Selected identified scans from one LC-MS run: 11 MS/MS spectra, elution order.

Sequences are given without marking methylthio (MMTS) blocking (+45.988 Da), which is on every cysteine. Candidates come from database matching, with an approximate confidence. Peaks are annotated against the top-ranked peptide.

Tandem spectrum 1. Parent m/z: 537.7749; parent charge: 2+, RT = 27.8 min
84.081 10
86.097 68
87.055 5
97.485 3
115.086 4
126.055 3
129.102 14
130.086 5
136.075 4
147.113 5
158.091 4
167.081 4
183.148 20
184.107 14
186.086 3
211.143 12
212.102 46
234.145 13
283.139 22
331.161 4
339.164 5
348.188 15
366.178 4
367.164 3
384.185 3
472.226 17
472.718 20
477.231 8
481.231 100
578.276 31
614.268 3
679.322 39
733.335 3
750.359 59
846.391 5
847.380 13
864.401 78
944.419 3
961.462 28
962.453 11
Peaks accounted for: {"147.113": "y1", "234.145": "y2", "348.188": "y3", "477.231": "y4", "578.276": "y5", "679.322": "y6", "750.359": "y7", "864.401": "y8", "961.462": "y9", "481.231": "y9^2", "211.143": "b2", "129.102": "y1-H2O", "130.086": "y1-NH3", "331.161": "y3-NH3", "733.335": "y7-NH3", "846.391": "y8-H2O", "847.380": "y8-NH3", "944.419": "y9-NH3", "472.226": "y9-H2O^2", "472.718": "y9-NH3^2", "183.148": "a2", "158.091": "int. NA-CO", "184.107": "int. PN-CO", "186.086": "int. NA", "212.102": "int. PN", "283.139": "int. PNA", "384.185": "int. PNAT", "84.081": "immonium K-NH3", "86.097": "immonium L/I", "87.055": "immonium N"}
Match: IPNATTENSK
ID confidence: very high, 99%
Error: -0.1 ppm
Intensity explained: 94%
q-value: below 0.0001
Protein's organism: Saccharomyces cerevisiae

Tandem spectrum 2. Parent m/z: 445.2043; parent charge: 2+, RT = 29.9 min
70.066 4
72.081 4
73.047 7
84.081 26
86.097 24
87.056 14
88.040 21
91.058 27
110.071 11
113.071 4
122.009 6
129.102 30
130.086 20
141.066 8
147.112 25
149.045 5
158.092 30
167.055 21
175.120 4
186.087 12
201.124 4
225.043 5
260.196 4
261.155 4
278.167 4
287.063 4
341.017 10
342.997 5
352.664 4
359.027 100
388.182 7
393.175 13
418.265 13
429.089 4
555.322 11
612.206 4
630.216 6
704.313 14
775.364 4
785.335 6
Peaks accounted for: {"147.112": "y1", "260.196": "y2", "418.265": "y4", "555.322": "y5", "278.167": "y5^2", "704.313": "y6", "352.664": "y6^2", "775.364": "y7", "388.182": "y7^2", "186.087": "b2", "630.216": "b6", "129.102": "y1-H2O", "130.086": "y1-NH3", "201.124": "y4-NH3^2", "612.206": "b6-H2O", "87.056": "a1", "158.092": "a2", "84.081": "immonium K-NH3", "86.097": "immonium L/I", "110.071": "immonium H"}
Match: NACHGTIK
ID confidence: very high, 99%
Error: -0.6 ppm
Intensity explained: 50%
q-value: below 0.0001
Protein's organism: Saccharomyces cerevisiae

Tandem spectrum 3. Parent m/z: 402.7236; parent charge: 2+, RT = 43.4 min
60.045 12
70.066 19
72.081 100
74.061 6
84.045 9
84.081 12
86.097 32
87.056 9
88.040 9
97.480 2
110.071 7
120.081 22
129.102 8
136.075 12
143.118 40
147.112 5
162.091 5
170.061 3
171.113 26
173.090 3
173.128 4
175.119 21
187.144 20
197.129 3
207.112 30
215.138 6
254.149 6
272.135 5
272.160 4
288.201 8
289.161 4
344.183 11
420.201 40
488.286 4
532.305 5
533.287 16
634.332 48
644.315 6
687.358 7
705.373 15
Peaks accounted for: {"175.119": "y1", "289.161": "y2", "420.201": "y3", "533.287": "y4", "634.332": "y5", "705.373": "y6", "171.113": "b2", "272.160": "b3", "272.135": "y2-NH3", "687.358": "y6-H2O", "344.183": "y6-H2O^2", "254.149": "b3-H2O", "143.118": "a2", "173.090": "int. AT", "187.144": "int. TI-CO", "197.129": "int. TI-H2O", "215.138": "int. TI", "72.081": "immonium V", "74.061": "immonium T", "86.097": "immonium L/I", "87.056": "immonium N"}
Match: VATIMNR
ID confidence: very high, 99%
Error: +0.4 ppm
Intensity explained: 70%
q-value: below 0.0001
Protein's organism: Saccharomyces cerevisiae

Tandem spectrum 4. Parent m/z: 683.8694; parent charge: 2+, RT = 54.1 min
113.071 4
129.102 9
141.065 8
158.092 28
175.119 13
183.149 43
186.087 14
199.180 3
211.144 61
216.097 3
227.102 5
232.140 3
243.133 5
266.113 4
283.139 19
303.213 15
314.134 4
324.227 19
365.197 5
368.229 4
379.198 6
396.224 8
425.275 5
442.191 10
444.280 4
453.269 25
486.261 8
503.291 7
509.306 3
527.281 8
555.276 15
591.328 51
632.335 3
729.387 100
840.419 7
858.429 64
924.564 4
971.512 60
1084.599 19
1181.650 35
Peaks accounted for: {"175.119": "y1", "303.213": "y2", "503.291": "y4", "632.335": "y5", "729.387": "y6", "365.197": "y6^2", "858.429": "y7", "971.512": "y8", "486.261": "y8^2", "1084.599": "y9", "1181.650": "y10", "591.328": "y10^2", "186.087": "b2", "283.139": "b3", "396.224": "b4", "509.306": "b5", "840.419": "y7-H2O", "266.113": "b3-NH3", "379.198": "b4-NH3", "158.092": "a2", "368.229": "a4", "183.149": "int. PL-CO", "211.144": "int. PL", "227.102": "int. EP", "243.133": "int. IE", "324.227": "int. PLI", "453.269": "int. PLIE", "555.276": "int. PEAEK"}
Match: NAPLIEPEAEKR
ID confidence: very high, 99%
Error: -0.7 ppm
Intensity explained: 91%
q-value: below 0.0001
Protein's organism: Saccharomyces cerevisiae

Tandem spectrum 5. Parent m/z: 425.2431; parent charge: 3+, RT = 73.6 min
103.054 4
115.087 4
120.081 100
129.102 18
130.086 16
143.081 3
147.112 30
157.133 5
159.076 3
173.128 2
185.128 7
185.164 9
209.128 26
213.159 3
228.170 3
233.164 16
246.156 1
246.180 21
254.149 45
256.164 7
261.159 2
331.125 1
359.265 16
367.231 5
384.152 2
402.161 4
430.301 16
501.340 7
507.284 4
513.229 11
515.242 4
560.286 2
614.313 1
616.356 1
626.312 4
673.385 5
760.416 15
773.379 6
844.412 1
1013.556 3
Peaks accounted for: {"147.112": "y1", "507.284": "y9^2", "261.159": "b2", "1013.556": "b9", "129.102": "y1-H2O", "130.086": "y1-NH3", "233.164": "a2", "120.081": "immonium F"}
Match: FLNDPSIILNK
ID confidence: high, 85%
Error: -0.2 ppm
Intensity explained: 43%
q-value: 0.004
Protein's organism: Saccharomyces cerevisiae

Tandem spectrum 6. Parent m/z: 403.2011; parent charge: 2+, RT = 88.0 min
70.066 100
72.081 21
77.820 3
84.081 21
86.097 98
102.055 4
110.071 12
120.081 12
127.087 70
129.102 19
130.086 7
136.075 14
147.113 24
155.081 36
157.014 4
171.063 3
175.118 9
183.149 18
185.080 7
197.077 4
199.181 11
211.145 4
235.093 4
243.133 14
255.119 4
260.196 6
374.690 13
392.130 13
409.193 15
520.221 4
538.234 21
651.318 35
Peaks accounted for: {"147.113": "y1", "260.196": "y2", "409.193": "y3", "538.234": "y4", "651.318": "y5", "374.690": "y6^2", "155.081": "b2", "129.102": "y1-H2O", "130.086": "y1-NH3", "520.221": "y4-H2O", "127.087": "a2", "183.149": "int. PL-CO", "211.145": "int. PL", "243.133": "int. LE", "392.130": "int. LEC", "70.066": "immonium P", "84.081": "immonium K-NH3", "86.097": "immonium L/I", "102.055": "immonium E"}
Match: GPLECIK
ID confidence: very high, 99%
Error: +0.3 ppm
Intensity explained: 83%
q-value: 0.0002
Protein's organism: Saccharomyces cerevisiae

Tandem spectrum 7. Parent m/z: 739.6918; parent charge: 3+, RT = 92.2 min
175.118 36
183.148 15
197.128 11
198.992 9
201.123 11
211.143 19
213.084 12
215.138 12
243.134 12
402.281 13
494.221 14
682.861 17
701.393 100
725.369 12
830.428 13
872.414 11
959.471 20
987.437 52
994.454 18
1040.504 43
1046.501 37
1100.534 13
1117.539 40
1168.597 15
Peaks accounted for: {"175.118": "y1", "402.281": "y3", "701.393": "y6", "830.428": "y7", "959.471": "y8", "1046.501": "y9", "1117.539": "y10", "725.369": "b7", "872.414": "b8", "987.437": "b9", "494.221": "b9^2", "1100.534": "b10"}
Match: AALNHFAM(ox)DIASEEPSDKVR
ID confidence: very high, 99%
Error: +0.2 ppm
Intensity explained: 65%
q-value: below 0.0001
Protein's organism: Saccharomyces cerevisiae

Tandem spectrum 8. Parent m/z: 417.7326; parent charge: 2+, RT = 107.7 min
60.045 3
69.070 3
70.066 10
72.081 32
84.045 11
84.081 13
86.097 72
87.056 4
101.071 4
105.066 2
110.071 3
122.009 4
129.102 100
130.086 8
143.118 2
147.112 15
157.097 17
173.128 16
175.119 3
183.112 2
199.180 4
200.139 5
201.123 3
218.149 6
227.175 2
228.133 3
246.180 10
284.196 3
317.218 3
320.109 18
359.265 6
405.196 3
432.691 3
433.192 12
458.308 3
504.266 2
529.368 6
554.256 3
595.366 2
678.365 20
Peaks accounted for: {"147.112": "y1", "246.180": "y2", "359.265": "y3", "529.368": "y5", "678.365": "y6", "157.097": "b2", "130.086": "y1-NH3", "129.102": "a2", "199.180": "int. II-CO", "227.175": "int. II", "284.196": "int. GII", "320.109": "int. CGI", "433.192": "int. CGII", "72.081": "immonium V", "84.081": "immonium K-NH3", "86.097": "immonium L/I"}
Match: GVCGIIVK
ID confidence: very high, 99%
Error: +0.4 ppm
Intensity explained: 76%
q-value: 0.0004
Protein's organism: Saccharomyces cerevisiae

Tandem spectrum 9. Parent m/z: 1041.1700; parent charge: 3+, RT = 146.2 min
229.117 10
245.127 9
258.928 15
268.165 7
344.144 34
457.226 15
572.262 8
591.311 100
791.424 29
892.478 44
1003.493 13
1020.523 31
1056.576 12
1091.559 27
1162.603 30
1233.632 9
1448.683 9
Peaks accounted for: {"591.311": "y5", "791.424": "y7", "892.478": "y8", "1020.523": "y9", "1091.559": "y10", "1162.603": "y11", "1233.632": "y12", "229.117": "b2", "344.144": "b3", "457.226": "b4", "1003.493": "y9-NH3", "245.127": "int. PF"}
Match: IDDLLDWDGPKSDTDTTAAAQTSLPFAEK
ID confidence: high, 90%
Error: +3.4 ppm
Intensity explained: 87%
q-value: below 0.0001
Protein's organism: Saccharomyces cerevisiae

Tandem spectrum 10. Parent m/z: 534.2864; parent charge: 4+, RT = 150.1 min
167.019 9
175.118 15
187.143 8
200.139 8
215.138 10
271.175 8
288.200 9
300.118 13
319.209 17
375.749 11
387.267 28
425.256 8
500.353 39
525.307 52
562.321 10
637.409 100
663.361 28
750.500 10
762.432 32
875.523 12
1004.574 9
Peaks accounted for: {"175.118": "y1", "288.200": "y2", "425.256": "y3", "562.321": "y4", "663.361": "y5", "762.432": "y6", "875.523": "y7", "1004.574": "y8", "271.175": "y2-NH3"}
Match: WGNILGVNEFEIVTHHLR
ID confidence: high, 90%
Error: +2.1 ppm
Intensity explained: 30%
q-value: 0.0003
Protein's organism: Saccharomyces cerevisiae

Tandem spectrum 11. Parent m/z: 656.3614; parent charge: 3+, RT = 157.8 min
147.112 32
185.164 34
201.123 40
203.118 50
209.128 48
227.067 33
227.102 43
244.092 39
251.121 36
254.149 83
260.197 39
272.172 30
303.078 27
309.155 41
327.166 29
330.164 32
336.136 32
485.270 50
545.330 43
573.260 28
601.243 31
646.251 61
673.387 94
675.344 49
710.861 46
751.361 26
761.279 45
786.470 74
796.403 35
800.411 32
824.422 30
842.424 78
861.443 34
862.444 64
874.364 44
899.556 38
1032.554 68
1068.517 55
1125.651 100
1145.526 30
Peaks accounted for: {"147.112": "y1", "260.197": "y2", "545.330": "y5", "673.387": "y6", "786.470": "y7", "899.556": "y8", "1125.651": "y10", "601.243": "b5", "842.424": "b7", "1068.517": "b9", "227.067": "b2-H2O", "824.422": "b7-H2O", "796.403": "b14-NH3^2", "330.164": "a3", "485.270": "int. INEK"}
Match: (ac)-SDINEKLPELLQDAVLK
ID confidence: very high, 99%
Error: +0.0 ppm
Intensity explained: 42%
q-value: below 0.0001
Protein's organism: Saccharomyces cerevisiae

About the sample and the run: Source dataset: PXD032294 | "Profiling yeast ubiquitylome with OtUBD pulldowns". The analysed material came from Saccharomyces cerevisiae. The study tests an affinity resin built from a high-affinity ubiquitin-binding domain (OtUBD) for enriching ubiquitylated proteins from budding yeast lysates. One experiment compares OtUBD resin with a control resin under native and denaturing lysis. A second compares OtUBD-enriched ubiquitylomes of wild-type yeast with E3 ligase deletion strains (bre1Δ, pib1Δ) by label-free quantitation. Conditions of this sample: material: whole cell lysate, affinity pulldown eluate; medium: YPD; time: mid-exponential phase. Digestion was done with trypsin. Spectrometer: Q Exactive.